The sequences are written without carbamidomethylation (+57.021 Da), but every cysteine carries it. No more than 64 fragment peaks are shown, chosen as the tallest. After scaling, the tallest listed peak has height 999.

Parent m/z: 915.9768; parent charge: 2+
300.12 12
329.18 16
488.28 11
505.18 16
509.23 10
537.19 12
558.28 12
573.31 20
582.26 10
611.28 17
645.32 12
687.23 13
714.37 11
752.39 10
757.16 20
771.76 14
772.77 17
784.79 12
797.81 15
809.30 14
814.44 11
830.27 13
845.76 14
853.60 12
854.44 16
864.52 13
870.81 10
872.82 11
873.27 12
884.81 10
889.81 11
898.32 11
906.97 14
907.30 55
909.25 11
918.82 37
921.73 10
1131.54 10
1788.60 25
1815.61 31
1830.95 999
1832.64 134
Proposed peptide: KGESLEAVATAAQSNVQK - 60%
Assigned peaks:
- 488.28: y4
- 814.44: b8
- 558.28: y5-NH3
- 906.97: precursor-H2O++
- 1830.95: precursor

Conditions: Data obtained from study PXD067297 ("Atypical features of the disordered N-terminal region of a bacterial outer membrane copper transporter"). Source species: Caulobacter vibrioides NA1000. Proteins were cut into peptides with trypsin. Instrument for these spectra: timsTOF Pro.